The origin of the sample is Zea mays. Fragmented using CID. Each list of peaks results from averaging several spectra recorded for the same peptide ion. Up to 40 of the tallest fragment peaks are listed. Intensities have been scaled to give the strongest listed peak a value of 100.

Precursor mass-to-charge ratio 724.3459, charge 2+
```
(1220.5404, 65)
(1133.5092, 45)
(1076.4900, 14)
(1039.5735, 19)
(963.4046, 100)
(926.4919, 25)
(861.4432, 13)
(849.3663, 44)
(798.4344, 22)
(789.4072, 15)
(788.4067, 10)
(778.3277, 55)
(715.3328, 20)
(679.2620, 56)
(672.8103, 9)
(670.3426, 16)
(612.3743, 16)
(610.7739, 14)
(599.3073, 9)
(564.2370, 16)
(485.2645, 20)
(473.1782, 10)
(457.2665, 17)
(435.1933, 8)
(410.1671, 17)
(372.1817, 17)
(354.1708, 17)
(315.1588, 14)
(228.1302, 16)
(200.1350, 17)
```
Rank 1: NLSGINAVDEEMR - almost certain
Modifications: none
Molecular formula: C58H98N18O23S
Explained intensity: 80%
Order not fixed by the main ion series: N1-L2, E11-R13
Marked peaks:
y3 +EMR	435.1933
y4 +E	564.2370
y5 +D	679.2620
y6 +V	778.3277
y7 +A	849.3663
y8 +N	963.4046
y9 +I	1076.4900
y10 +G	1133.5092
y11 +S	1220.5404
y11^2	610.7739
b2 +NL	228.1302
b3 +S	315.1588
b4 +G	372.1817
b5 +I	485.2645
b6 +N	599.3073
b7 +A	670.3426
b4-18	354.1708
a2	200.1350
a5	457.2665
prec-18^2	715.3328
int VDEE	473.1782